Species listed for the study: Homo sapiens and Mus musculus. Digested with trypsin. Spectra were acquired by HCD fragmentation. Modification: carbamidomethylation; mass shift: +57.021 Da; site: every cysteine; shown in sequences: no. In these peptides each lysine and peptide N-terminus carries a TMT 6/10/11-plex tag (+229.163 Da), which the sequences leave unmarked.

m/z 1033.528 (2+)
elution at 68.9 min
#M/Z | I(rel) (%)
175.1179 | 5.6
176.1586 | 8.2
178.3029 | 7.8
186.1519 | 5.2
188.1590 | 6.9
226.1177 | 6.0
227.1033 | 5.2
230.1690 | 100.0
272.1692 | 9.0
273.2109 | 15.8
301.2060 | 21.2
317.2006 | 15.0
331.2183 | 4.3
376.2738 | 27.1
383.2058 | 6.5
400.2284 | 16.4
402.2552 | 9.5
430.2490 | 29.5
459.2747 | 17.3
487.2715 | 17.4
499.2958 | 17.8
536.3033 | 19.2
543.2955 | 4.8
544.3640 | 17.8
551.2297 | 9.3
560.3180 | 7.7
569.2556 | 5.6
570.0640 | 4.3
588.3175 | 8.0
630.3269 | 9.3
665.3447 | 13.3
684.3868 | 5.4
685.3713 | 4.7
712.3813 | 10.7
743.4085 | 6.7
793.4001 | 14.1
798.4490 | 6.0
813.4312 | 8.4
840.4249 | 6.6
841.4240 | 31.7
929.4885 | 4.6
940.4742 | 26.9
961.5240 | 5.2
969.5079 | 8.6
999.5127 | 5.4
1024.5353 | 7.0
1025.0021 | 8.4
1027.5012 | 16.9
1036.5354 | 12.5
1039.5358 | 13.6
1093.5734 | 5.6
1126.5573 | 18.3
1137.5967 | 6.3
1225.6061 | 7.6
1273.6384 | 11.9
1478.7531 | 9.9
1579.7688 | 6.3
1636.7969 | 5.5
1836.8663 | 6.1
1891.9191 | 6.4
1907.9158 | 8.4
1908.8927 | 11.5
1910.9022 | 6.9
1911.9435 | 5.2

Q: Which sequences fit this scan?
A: AEGPQEWVFQECK [0.99]

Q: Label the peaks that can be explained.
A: int(PQ) = 226.1177 | whole tag = 230.1690 | a1 = 273.2109 | b1 = 301.2060 | y1 = 376.2738 | a2 = 402.2552 | b2 = 430.2490 | a3 = 459.2747 | b3 = 487.2715 | y2 = 536.3033 | y3 = 665.3447 | a5 = 684.3868 | b5 = 712.3813 | y4 = 793.4001 | a6 = 813.4312 | b6 = 841.4240 | y5 = 940.4742 | precursor-NH3^2 = 1025.0021 | b7 = 1027.5012 | y6 = 1039.5358 | b8 = 1126.5573 | y7 = 1225.6061 | b9 = 1273.6384 | y10 = 1579.7688 | y11 = 1636.7969

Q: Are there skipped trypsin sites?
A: None were missed.

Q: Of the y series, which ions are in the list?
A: y1, y2, y3, y4, y5, y6, y7, y10 and y11.